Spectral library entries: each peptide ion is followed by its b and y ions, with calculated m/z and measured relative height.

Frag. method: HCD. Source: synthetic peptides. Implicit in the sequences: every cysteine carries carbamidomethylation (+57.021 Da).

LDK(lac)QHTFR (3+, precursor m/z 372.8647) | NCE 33
175.119 <6054> = y1
229.118 <1842> = b2
280.651 <1238> = y4++
322.187 <3347> = y2
344.680 <60> = y5++
423.235 <7319> = y3
429.234 <191> = b3
444.738 <1285> = y6++
502.251 <1133> = y7++
560.294 <9999> = y4
688.353 <6957> = y5
888.469 <91> = y6

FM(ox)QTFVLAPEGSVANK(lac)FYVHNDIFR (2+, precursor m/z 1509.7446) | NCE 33
175.119 <2423> = y1
295.111 <6000> = b2
322.187 <1116> = y2
423.170 <5205> = b3
435.271 <6039> = y3
524.217 <3674> = b4
550.298 <1680> = y4
664.341 <4216> = y5
671.286 <2588> = b5
770.354 <2517> = b6
801.400 <9999> = y6
883.438 <1301> = b7
891.452 <765> = y14++
900.469 <5707> = y7
954.475 <788> = b8
1033.010 <3554> = y17++
1063.532 <4397> = y8
1068.529 <1183> = y18++
1210.600 <3842> = y9
1410.716 <1876> = y10
1524.759 <3093> = y11
1595.797 <3349> = y12
1694.865 <1261> = y13
1781.897 <1228> = y14
1838.918 <1916> = y15

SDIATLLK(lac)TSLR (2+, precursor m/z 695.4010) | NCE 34
175.119 <2646> = y1
203.066 <1889> = b2
288.203 <1064> = y2
316.150 <4282> = b3
375.235 <1553> = y3
387.187 <991> = b4
395.245 <210> = y6++
476.283 <4443> = y4
488.235 <902> = b5
601.319 <311> = b6
676.399 <6415> = y5
789.483 <9999> = y6
902.567 <5717> = y7
1003.615 <9315> = y8
1074.652 <7226> = y9
1187.736 <484> = y10

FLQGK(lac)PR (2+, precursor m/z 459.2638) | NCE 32
175.119 <3994> = y1
261.160 <1537> = b2
272.172 <2590> = y2
323.682 <402> = b5++
329.188 <366> = y5++
385.730 <293> = y6++
446.240 <532> = b4
472.288 <662> = y3
529.309 <5346> = y4
646.356 <3056> = b5
657.368 <9999> = y5
770.452 <2198> = y6

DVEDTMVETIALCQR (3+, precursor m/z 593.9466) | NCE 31
175.119 <8075> = y1
215.103 <3889> = b2
232.108 <727> = y3++
303.178 <1528> = y2
324.168 <664> = y5++
344.145 <965> = b3
459.172 <671> = b4
463.208 <4860> = y3
560.220 <1092> = b5
576.292 <9462> = y4
647.329 <9999> = y5
691.260 <1493> = b6
760.413 <3781> = y6
790.329 <1123> = b7
861.461 <3161> = y7
990.504 <2008> = y8
1020.419 <81> = b9
1204.540 <547> = b11
1220.613 <78> = y10

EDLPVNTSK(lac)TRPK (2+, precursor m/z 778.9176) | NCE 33
147.113 <304> = y1
244.166 <1869> = y2
245.077 <4553> = b2
358.161 <982> = b3
400.267 <479> = y3
455.214 <359> = b4
501.314 <1330> = y4
502.280 <1410> = y8++
551.814 <552> = y9++
554.282 <210> = b5
600.341 <9999> = y10++
656.883 <2323> = y11++
668.325 <152> = b6
701.430 <843> = y5
714.396 <277> = y12++
769.373 <239> = b7
788.462 <2859> = y6
889.510 <2988> = y7
1003.553 <8110> = y8
1102.621 <2981> = y9
1199.674 <7553> = y10
1312.758 <176> = y11
1313.670 <364> = b11

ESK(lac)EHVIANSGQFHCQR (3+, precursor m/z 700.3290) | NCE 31
175.119 <8129> = y1
209.103 <559> = b3++
217.082 <2568> = b2
300.637 <57> = y4++
303.178 <4904> = y2
342.153 <664> = b5++
391.688 <223> = b6++
417.198 <4206> = b3
448.230 <863> = b7++
466.711 <2016> = y7++
483.748 <1200> = b8++
510.227 <87> = y8++
540.770 <528> = b9++
546.241 <1799> = b4
584.286 <2127> = b10++
612.796 <1515> = b11++
676.826 <683> = b12++
683.299 <9999> = b5
782.368 <9662> = b6
818.889 <1644> = b14++
841.894 <86> = y14++
895.452 <4733> = b7
932.416 <4118> = y7
962.934 <1511> = b16++
966.489 <3828> = b8
1019.448 <59> = y8
1080.532 <3393> = b9
1167.564 <976> = b10
1224.585 <1274> = b11
1352.644 <691> = b12
1499.713 <223> = b13

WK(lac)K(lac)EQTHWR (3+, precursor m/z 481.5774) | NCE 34
175.119 <7416> = y1
249.632 <967> = y3++
300.156 <1040> = y4++
361.198 <8222> = y2
387.203 <1546> = b2
428.707 <646> = y6++
473.237 <1328> = b6++
498.257 <6616> = y3
528.765 <5615> = y7++
587.319 <1262> = b3
599.305 <6254> = y4
628.823 <4492> = y8++
716.361 <426> = b4
727.363 <5790> = y5
856.406 <9999> = y6
1056.522 <3171> = y7
1082.526 <266> = b7